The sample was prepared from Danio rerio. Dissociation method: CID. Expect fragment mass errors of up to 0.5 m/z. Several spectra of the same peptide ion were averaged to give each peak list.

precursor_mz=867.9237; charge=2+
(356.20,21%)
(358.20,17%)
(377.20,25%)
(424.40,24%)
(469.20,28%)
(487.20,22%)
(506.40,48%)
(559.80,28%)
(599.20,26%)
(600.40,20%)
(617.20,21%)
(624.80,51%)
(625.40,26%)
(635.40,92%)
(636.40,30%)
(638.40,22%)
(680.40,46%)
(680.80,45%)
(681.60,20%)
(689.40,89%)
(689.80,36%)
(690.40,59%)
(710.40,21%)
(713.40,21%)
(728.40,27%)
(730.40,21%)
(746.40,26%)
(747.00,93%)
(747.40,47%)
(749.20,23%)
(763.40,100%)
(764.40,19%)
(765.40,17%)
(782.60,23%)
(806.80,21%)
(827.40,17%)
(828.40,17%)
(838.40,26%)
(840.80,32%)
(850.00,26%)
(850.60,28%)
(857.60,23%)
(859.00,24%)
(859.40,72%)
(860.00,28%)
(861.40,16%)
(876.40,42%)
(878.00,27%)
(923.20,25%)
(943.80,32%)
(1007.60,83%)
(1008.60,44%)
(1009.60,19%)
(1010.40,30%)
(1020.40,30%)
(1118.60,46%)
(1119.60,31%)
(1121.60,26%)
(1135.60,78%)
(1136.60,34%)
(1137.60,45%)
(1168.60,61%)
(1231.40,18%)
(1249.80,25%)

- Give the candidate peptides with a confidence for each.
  {"LEDEIQMLKEEMAR": "99%"}

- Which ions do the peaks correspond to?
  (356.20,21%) none
(358.20,17%) b3
(377.20,25%) y3
(424.40,24%) none
(469.20,28%) b4-H2O
(487.20,22%) b4
(506.40,48%) y4
(559.80,28%) none
(599.20,26%) none
(600.40,20%) none
(617.20,21%) none
(624.80,51%) y10²⁺
(625.40,26%) none
(635.40,92%) y5
(636.40,30%) y5 13C
(638.40,22%) none
(680.40,46%) none
(680.80,45%) none
(681.60,20%) none
(689.40,89%) y11²⁺
(689.80,36%) none
(690.40,59%) none
(710.40,21%) b6-H2O
(713.40,21%) none
(728.40,27%) b6
(730.40,21%) none
(746.40,26%) y6-NH3
(747.00,93%) y12²⁺
(747.40,47%) none
(749.20,23%) none
(763.40,100%) y6
(764.40,19%) y6 13C
(765.40,17%) none
(782.60,23%) none
(806.80,21%) none
(827.40,17%) none
(828.40,17%) none
(838.40,26%) none
(840.80,32%) none
(850.00,26%) none
(850.60,28%) none
(857.60,23%) none
(859.00,24%) prec-H2O²⁺
(859.40,72%) none
(860.00,28%) none
(861.40,16%) none
(876.40,42%) y7
(878.00,27%) none
(923.20,25%) none
(943.80,32%) none
(1007.60,83%) y8
(1008.60,44%) y8 13C
(1009.60,19%) none
(1010.40,30%) none
(1020.40,30%) none
(1118.60,46%) none
(1119.60,31%) none
(1121.60,26%) none
(1135.60,78%) y9
(1136.60,34%) y9 13C
(1137.60,45%) none
(1168.60,61%) none
(1231.40,18%) none
(1249.80,25%) none

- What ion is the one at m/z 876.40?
  The ion y7 accounts for m/z 876.40: the last 7 residues (LKEEMAR), charge 1+.

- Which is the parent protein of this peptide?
  Glial fibrillary acidic protein (gfap, Q58EE9), residues 343 to 356.

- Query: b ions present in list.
  b3, b4 and b6.

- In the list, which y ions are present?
  y3, y4, y5, y6, y7, y8, y9, y10, y11 and y12.